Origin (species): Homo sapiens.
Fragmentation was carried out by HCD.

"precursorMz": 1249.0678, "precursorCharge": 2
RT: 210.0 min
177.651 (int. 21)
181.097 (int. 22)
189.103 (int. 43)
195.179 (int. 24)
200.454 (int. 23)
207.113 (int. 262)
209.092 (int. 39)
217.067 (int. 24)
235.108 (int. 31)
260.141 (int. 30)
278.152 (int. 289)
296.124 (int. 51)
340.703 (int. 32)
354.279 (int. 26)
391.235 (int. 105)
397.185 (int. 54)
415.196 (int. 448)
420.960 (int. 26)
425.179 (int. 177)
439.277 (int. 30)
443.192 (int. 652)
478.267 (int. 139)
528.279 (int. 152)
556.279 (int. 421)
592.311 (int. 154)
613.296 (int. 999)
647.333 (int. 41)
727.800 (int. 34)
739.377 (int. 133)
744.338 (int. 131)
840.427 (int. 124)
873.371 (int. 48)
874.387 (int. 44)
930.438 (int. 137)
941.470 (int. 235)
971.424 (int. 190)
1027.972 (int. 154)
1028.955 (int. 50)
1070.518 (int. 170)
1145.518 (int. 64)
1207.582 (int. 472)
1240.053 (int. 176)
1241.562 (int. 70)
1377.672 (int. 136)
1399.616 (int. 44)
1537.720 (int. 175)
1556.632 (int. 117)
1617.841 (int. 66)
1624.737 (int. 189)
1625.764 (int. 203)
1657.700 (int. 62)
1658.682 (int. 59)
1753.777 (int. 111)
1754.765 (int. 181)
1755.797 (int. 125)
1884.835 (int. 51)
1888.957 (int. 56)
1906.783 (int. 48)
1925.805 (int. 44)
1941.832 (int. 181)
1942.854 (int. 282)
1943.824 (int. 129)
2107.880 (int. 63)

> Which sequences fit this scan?
[-17.0265]-QPSFLGMESC[+57.0215]GIHETTFNSIMK (very strong, 99%)

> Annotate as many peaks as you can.
  278.152 y2 +MK
  391.235 y3 +I
  478.267 y4 +S
  592.311 y5 +N
  739.377 y6 +F
  840.427 y7 +T
  941.470 y8 +T
  1070.518 y9 +E
  1207.582 y10 +H
  1377.672 y12 +GI
  1537.720 y13 +C[+57.0215]
  1624.737 y14 +S
  1753.777 y15 +E
  1884.835 y16 +M
  1941.832 y17 +G
  971.424 y17++
  1027.972 y18++ +L
  209.092 b2 +[-17.0265]-QP
  296.124 b3 +S
  443.192 b4 +F
  556.279 b5 +L
  613.296 b6 +G
  744.338 b7 +M
  873.371 b8 +E
  1556.632 b14
  1657.700 b15 +T
  260.141 y2-H2O
  425.179 b4-H2O
  181.097 a2
  415.196 a4
  528.279 a5
  1240.053 prec-H2O++
  207.113 internal SF-CO
  235.108 internal SF

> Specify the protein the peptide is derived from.
Actin, cytoplasmic 2 (ACTG1, P63261), residues 263 to 284; number of other genes with the same peptide: 1.